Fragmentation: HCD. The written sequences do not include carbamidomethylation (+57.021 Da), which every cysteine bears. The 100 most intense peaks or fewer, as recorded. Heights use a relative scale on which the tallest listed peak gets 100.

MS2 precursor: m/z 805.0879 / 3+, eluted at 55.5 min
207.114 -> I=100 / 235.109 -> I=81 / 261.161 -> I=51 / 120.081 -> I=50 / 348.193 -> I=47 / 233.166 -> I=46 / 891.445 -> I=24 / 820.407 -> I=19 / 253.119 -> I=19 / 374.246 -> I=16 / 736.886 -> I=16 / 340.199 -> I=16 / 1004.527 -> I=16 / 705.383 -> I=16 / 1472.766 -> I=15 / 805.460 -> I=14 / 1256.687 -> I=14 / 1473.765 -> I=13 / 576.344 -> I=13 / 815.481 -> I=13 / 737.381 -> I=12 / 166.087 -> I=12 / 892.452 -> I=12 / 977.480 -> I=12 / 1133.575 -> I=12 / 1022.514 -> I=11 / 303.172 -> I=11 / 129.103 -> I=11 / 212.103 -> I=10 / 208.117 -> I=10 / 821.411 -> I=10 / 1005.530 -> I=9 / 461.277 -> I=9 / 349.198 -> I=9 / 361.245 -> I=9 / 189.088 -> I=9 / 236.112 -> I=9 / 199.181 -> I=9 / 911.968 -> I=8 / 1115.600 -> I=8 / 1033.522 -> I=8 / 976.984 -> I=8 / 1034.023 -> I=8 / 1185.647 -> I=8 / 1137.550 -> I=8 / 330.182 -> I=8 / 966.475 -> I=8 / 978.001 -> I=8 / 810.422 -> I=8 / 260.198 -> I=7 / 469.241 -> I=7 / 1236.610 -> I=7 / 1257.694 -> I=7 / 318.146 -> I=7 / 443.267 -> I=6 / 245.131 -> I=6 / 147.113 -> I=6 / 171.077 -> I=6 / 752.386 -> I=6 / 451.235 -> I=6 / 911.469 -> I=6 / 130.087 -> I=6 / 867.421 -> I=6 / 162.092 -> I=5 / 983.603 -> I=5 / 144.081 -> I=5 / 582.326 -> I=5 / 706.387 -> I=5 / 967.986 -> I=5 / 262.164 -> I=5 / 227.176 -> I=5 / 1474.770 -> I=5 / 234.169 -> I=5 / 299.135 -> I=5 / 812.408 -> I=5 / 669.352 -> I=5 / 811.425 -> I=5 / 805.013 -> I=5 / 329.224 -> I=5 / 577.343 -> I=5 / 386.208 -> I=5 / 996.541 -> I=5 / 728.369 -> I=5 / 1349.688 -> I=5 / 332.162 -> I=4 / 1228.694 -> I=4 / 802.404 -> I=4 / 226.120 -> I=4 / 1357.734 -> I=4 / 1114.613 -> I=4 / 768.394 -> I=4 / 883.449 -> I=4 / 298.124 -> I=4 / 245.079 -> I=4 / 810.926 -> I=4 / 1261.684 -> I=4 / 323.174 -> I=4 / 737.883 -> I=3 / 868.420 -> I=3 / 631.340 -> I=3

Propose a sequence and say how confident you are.
SFILMTTFPNKELADESQTLK
Conf.: 99%
Lower-ranked matches: -

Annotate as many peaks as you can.
120.081,Imm-F
129.103,y1-H2O
130.087,y1-NH3
147.113,y1
199.181,internal-IL-CO
207.114,a2
208.117,a2 M+1
212.103,internal-PN
227.176,internal-IL
235.109,b2
236.112,b2 M+1
245.079,internal-DE
245.131,internal-LM
260.198,y2
330.182,b3-H2O
340.199,internal-PNK
348.193,b3
349.198,b3 M+1
361.245,y3
443.267,b4-H2O
461.277,b4
469.241,internal-PNKE
576.344,y5
577.343,y5 M+1
582.326,internal-PNKEL
631.340,y11++
705.383,y6
706.387,y6 M+1
728.369,y13-NH3++
736.886,y13++
737.381,y13++ M+1
737.883,y13++ M+2
802.404,y7-H2O
810.422,y14++
810.926,y14++ M+1
811.425,y14++ M+2
820.407,y7
821.411,y7 M+1
891.445,y8
892.452,y8 M+1
911.469,y16++
911.968,y16++ M+1
967.986,y17-H2O++
976.984,y17++
977.480,y17++ M+1
1004.527,y9
1005.530,y9 M+1
1033.522,y18++
1034.023,y18++ M+1
1133.575,y10
1472.766,y13
1473.765,y13 M+1
1474.770,y13 M+2
Likely interfering peptide: LFIVDARPAMAATSF [z=2] - y1 166.087, y2 253.119, b2 261.161, b3 374.246, b7 815.481, y10 1022.514, b10 1114.613, b11 1185.647, y12 1236.610, b12 1256.687, y13 1349.688, b13 1357.734